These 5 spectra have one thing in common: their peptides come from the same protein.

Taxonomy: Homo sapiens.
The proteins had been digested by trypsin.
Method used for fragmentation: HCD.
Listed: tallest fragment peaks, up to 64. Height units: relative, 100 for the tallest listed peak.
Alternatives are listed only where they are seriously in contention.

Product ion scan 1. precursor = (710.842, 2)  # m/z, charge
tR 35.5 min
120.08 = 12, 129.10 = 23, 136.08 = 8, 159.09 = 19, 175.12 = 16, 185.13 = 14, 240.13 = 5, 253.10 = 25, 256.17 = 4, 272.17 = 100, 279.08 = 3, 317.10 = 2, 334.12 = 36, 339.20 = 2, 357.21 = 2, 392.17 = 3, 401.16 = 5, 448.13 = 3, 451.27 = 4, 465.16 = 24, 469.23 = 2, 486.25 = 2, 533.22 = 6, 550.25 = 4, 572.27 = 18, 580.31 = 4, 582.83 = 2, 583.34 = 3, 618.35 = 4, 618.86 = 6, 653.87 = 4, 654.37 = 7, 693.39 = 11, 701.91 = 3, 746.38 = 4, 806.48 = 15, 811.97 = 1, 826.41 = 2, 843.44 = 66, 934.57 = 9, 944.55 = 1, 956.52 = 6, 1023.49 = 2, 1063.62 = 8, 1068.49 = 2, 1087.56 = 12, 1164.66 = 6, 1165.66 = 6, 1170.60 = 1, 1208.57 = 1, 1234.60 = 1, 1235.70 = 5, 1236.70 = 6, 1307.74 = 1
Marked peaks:
immonium Y 136.08
immonium W 159.09
y1 175.12
y2 272.17
int. M(ox)M 279.08
b2 334.12
int. M(ox)MI 392.17
b3-CH4SO 401.16
b3 465.16
int. PPYVD 572.27
y6 746.38
y7-NH3 826.41
y7 843.44
y8 956.52
y9 1087.56
y10-CH4SO 1170.60
y10 1234.60
Leading candidate: WM(ox)MIPPYVDPR
ID confidence: 99%
Competing matches: -

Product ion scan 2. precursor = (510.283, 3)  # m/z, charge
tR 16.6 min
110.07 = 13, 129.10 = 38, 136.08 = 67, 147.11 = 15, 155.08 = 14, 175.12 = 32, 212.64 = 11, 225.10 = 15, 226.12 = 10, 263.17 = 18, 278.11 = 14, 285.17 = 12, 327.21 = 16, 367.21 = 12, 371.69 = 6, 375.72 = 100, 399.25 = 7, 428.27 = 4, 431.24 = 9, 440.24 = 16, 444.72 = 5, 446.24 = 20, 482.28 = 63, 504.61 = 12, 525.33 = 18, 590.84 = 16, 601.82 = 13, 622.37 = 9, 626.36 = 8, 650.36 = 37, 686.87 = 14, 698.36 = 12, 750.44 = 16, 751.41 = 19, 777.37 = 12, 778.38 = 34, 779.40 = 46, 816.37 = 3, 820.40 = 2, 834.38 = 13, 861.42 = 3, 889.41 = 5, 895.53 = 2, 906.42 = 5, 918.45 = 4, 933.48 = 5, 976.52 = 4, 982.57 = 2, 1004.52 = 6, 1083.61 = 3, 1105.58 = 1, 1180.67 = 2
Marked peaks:
int. PG 155.08
y1 175.12
b4++ 212.64
int. PGA 226.12
y4++ 263.17
b3 327.21
y7-NH3++ 367.21
y7++ 375.72
y3 428.27
y8-H2O++ 431.24
y8++ 440.24
p-NH3+++ 504.61
y4 525.33
y11++ 601.82
a6 622.37
b6 650.36
y13++ 686.87
y7 750.44
a7 751.41
b7 779.40
b9 933.48
a10 976.52
b10 1004.52
y10 1105.58
Leading candidate: RGIPPEEPGAPPRR
ID confidence: 99%
Competing matches: -

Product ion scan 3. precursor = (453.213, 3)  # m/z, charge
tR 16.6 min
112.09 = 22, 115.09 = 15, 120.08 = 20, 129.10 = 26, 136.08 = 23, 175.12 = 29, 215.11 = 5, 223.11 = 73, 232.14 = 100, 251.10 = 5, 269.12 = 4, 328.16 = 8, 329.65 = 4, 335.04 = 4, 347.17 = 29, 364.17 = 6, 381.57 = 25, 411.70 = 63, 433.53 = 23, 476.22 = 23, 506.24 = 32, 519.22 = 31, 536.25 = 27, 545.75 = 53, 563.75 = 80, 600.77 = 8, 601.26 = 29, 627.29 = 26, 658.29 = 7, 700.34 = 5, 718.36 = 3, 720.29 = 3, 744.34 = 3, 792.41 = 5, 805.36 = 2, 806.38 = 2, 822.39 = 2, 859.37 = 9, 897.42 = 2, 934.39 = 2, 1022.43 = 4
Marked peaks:
immonium R-NH3 112.09
immonium F 120.08
immonium Y 136.08
y1 175.12
y2-NH3 215.11
a2 223.11
y2 232.14
b2 251.10
y6-NH3++ 329.65
y3 347.17
y7++ 411.70
y8++ 476.22
b8++ 506.24
y5 519.22
b4 536.25
y9-NH3++ 545.75
b9++ 563.75
y10-NH3++ 627.29
y6-NH3 658.29
y7-NH3 805.36
y7 822.39
y8-NH3 934.39
Leading candidate: SYREFRGDDGR
ID confidence: 99%
Competing matches: -

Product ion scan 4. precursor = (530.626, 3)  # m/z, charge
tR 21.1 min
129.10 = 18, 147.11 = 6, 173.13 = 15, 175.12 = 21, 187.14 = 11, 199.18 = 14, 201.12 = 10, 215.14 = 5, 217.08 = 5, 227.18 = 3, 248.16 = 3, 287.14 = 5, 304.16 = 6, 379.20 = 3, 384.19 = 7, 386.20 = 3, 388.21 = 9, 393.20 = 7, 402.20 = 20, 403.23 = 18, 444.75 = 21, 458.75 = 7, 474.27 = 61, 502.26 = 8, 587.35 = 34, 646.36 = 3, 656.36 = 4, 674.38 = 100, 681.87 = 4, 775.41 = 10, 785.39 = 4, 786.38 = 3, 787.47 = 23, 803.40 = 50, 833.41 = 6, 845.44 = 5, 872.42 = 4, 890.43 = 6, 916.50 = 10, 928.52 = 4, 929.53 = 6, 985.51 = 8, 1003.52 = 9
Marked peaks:
int. IS-CO 173.13
y1 175.12
int. IS 201.12
int. SE 217.08
y2-NH3 287.14
y2 304.16
y3-NH3 386.20
b7-H2O++ 393.20
b7++ 402.20
y3 403.23
b8++ 458.75
y4 474.27
b9++ 502.26
y5 587.35
y6 674.38
a7 775.41
b7-H2O 785.39
b7-NH3 786.38
y7 787.47
b7 803.40
b9-H2O 985.51
b9 1003.52
Leading candidate: RKQSSSEISLAVER
ID confidence: 99%
Competing matches: -

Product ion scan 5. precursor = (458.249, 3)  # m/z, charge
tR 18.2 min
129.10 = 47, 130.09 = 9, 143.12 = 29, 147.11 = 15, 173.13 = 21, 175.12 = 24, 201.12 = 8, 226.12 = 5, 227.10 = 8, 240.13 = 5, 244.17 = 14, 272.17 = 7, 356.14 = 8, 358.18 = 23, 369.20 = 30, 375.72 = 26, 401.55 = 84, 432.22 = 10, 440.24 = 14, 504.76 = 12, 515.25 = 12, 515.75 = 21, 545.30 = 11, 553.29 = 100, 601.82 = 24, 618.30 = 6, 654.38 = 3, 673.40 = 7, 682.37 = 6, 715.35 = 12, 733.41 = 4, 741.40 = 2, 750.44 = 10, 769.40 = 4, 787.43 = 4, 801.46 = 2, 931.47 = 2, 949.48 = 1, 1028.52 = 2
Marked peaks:
a2 143.12
y1 175.12
int. PGA 226.12
int. PEE 356.14
y10+++ 369.20
y7++ 375.72
y11+++ 401.55
y8++ 440.24
y9++ 504.76
y10++ 553.29
y11++ 601.82
y7-NH3 733.41
y7 750.44
Leading candidate: GIPPEEPGAPPRR
ID confidence: 99%
Competing matches: -

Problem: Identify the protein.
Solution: Protein PRRC2A (PRRC2A, P48634).